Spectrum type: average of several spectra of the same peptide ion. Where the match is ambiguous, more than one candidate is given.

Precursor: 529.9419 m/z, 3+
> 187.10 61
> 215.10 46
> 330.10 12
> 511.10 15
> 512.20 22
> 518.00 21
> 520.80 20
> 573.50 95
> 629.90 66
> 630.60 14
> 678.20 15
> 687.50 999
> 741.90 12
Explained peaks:
- 573.50: y10++
- 629.90: y11++
- 687.50: y12++
- 215.10: b2
- 330.10: b3
- 520.80: y9-H2O++
- 512.20: b5-H2O
- 187.10: a2
Possible sequences:
  DVDLSLETDEKPVK [uncertain]

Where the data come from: The sample originates from Schizosaccharomyces pombe. For these spectra the fragmentation method was CID. Expect fragment mass errors of up to 0.5 m/z.